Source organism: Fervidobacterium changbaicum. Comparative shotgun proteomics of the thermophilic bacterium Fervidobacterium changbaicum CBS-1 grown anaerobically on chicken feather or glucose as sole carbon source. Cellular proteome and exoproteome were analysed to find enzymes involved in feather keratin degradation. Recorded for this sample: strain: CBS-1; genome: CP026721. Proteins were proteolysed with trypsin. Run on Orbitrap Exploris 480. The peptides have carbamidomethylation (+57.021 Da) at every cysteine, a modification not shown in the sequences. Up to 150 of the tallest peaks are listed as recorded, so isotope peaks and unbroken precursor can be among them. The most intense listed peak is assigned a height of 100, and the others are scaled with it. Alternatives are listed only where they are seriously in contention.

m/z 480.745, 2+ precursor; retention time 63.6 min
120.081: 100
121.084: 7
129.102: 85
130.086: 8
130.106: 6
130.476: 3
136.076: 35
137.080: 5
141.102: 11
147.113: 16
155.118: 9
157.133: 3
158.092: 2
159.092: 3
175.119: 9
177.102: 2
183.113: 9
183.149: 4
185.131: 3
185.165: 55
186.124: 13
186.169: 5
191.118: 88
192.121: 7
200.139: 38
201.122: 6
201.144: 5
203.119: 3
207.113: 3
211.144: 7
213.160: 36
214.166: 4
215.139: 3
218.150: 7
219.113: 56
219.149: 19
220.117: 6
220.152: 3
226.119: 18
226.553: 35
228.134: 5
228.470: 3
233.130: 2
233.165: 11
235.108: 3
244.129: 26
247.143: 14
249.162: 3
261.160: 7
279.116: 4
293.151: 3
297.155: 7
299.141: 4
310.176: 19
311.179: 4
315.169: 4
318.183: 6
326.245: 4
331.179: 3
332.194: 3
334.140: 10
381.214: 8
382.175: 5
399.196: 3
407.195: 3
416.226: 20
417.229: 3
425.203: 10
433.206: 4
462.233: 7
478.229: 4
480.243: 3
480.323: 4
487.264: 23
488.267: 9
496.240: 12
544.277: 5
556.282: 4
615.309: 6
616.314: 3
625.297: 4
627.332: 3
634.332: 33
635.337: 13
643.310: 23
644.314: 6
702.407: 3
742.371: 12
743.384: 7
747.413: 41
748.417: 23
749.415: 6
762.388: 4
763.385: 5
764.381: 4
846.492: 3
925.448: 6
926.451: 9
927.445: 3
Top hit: AFVFADKY 0.98
Matched intensity: 36% | Cleavages seen: 5 of 7 | Source protein: Pyruvate oxidoreductase subunit gamma (CBS1_03130, A0ABX5QRW0) | Species: Fervidobacterium changbaicum | Observed mass: 959.475 Da | Residues the ladder does not order: A1-F2, K7-Y8
Fragment assignments:
* 310.176 = y2
* 425.203 = y3
* 496.240 = y4
* 643.310 = y5
* 742.371 = y6
* 219.113 = b2
* 318.183 = b3
* 293.151 = y2-NH3
* 407.195 = y3-H2O
* 478.229 = y4-H2O
* 625.297 = y5-H2O
* 762.388 = b7-NH3
* 191.118 = a2
* 315.169 = int. ADK
* 334.140 = int. FAD
* 433.206 = int. VFAD
* 462.233 = int. FADK
* 120.081 = imm(F)
* 136.076 = imm(Y)
* 121.084 = imm(F) iso1
* 137.080 = imm(Y) iso1
* 192.121 = a2 iso1
* 220.117 = b2 iso1
* 311.179 = y2 iso1
* 644.314 = y5 iso1